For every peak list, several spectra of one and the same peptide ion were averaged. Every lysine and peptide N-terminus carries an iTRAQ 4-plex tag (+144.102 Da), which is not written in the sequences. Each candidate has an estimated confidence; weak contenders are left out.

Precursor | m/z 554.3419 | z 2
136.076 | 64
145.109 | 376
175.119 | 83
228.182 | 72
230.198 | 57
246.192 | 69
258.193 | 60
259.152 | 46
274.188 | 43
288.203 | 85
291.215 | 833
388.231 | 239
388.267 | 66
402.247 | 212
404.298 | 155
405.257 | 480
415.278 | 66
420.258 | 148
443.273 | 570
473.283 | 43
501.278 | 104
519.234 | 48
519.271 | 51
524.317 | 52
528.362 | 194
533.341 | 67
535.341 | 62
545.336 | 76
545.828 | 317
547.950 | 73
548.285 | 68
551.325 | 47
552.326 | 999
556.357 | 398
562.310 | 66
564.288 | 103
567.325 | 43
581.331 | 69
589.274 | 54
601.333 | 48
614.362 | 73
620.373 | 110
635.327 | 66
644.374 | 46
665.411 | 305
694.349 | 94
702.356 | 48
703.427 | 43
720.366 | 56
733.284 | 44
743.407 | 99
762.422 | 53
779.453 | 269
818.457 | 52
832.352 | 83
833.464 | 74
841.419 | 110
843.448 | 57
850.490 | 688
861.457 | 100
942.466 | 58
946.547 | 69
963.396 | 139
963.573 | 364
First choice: IANIFNK [almost certain, 99%]
PTMs: only the fixed ones
Elemental formula: C46[13C]6H86N12[15N]2O12
Intensity explained: 63%
Order taken from the database: none
Assignments:
145.11 → cleaved tag
230.20 → a1
258.19 → b1
274.19 → y1-17
291.22 → y1
388.23 → y2-17
405.26 → y2
415.28 → a3
443.27 → b3
528.36 → a4
545.34 → parent-18^2
545.83 → parent-17^2
552.33 → y3
556.36 → b4
665.41 → y4
703.43 → b5
762.42 → y5-17
779.45 → y5
833.46 → y6-17
850.49 → y6

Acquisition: The sample under study is from Plasmodium falciparum. Fragmentation technique: HCD.